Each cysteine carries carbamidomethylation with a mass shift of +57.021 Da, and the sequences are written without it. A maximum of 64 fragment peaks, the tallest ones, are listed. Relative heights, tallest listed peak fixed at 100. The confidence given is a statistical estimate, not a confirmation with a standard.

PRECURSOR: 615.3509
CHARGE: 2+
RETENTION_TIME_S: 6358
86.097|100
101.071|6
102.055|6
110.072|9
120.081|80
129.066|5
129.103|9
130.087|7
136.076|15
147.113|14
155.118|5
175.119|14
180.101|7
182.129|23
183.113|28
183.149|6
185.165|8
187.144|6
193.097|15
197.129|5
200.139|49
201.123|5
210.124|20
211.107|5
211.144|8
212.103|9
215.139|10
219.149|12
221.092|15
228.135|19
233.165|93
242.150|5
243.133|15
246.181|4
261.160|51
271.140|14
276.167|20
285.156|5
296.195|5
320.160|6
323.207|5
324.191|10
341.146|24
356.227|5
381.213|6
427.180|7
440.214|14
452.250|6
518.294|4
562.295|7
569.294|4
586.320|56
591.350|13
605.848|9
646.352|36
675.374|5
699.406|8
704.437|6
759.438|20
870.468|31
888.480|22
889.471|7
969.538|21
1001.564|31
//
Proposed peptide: LFVGNLPNEVK - 95%
Calculated monoisotopic mass: 1228.6816 Da; Precursor error: +4.6 ppm; Matched intensity: 51%; Organism: Caenorhabditis elegans; Measured neutral mass: 1228.687 Da
Annotated peaks:
86.097,L/I immonium
102.055,E immonium
120.081,F immonium
129.103,y_1-H2O
130.087,y_1-NH3
147.113,y_1
183.149,internal LP-CO
211.144,internal LP
212.103,internal PN
233.165,a_2
246.181,y_2
261.160,b_2
271.140,internal VGN
285.156,internal GNL
341.146,internal PNE
440.214,internal PNEV
569.294,y_5-NH3
586.320,y_5
699.406,y_6
870.468,y_8
969.538,y_9
Likely also present: QVIELGALETR, 2+, precursor 614.85. Ions: y_1 175.119, b_2 228.135, y_2 276.167, y_4 518.294, y_6 646.352, y_7 759.438, y_8 888.480, y_9 1001.564

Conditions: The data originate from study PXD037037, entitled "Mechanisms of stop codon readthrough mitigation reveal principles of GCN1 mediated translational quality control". The study covers Caenorhabditis elegans and Homo sapiens. The peptides result from digestion with trypsin. These are HCD spectra acquired on Q Exactive HF.